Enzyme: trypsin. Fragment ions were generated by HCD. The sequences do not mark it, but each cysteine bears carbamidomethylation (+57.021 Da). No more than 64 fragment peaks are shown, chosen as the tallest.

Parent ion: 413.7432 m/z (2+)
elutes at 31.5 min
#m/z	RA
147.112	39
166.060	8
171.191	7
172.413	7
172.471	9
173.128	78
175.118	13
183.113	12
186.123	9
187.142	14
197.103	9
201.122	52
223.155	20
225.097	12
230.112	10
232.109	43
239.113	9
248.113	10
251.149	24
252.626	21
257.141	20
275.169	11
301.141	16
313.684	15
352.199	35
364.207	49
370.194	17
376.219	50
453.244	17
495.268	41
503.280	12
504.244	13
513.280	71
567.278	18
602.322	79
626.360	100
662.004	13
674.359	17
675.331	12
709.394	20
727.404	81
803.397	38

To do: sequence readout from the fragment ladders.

The neutral mass is 825.472 Da for the 2+ precursor at m/z 413.7432.

y series, reading in from the C-terminus, initial value water plus a proton (19.018):
y1 147.112: +128.094 = K
y2 275.169: +128.057 = Q
y3 376.219: +101.050 = T
y4 513.280: +137.061 = H
y5 626.360: +113.080 = L/I
y6 727.404: +101.044 = T
MH+ - last y ion: 99.08 = V

VTLHTQK is the matched peptide, and its calculated mass is 825.471 Da. The steps do not tell L from I, so the letters chosen there are not shown by the ladders.

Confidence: 99%
Ions assigned:
147.112  y(1)
173.128  a(2)
183.113  b(2)-H2O
201.122  b(2)
223.155  int(LH-CO)
230.112  int(TQ)
239.113  int(HT)
251.149  int(LH)
257.141  y(4)^2
275.169  y(2)
313.684  y(5)^2
352.199  int(TLH)
364.207  y(6)^2
376.219  y(3)
453.244  int(TLHT)
495.268  y(4)-H2O
513.280  y(4)
626.360  y(5)
709.394  y(6)-H2O
727.404  y(6)